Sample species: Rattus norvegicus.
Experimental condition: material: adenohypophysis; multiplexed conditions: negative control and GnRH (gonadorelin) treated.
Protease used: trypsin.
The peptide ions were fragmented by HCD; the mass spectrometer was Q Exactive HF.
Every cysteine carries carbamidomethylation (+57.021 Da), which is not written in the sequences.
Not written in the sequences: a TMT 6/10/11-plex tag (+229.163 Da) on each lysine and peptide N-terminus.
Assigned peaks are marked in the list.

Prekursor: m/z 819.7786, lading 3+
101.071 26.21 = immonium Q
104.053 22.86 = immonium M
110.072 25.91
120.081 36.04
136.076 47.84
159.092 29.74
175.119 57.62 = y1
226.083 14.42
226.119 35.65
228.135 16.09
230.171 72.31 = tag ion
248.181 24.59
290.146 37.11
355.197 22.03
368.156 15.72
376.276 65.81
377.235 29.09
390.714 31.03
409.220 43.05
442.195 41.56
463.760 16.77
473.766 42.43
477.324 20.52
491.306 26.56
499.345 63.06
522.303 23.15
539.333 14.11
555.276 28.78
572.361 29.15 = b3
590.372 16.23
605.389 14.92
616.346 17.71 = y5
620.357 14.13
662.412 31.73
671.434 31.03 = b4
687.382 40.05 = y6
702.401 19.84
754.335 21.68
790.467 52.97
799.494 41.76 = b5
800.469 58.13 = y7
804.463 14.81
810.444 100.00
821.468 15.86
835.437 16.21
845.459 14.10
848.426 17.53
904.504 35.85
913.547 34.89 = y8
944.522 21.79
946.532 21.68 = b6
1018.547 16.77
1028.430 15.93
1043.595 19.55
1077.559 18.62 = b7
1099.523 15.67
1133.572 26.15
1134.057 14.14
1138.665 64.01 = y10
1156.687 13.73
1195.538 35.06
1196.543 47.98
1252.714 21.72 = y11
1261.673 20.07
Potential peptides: {"QLTVQM(ox)MQNPQILAALQER": "98%"}
Modifications: oxidation on M6; Molecular formula: C102[13C]4H182N29[15N]O32S2; Precursor mass error: +2.3 ppm; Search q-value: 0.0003
Further peaks fit a co-eluting peptide: GLVYQNLNEPASWTFTDDR (3+, m/z 819.08): y2 290.146, b3 499.345, b4 662.412, b5 790.467, y10 1195.538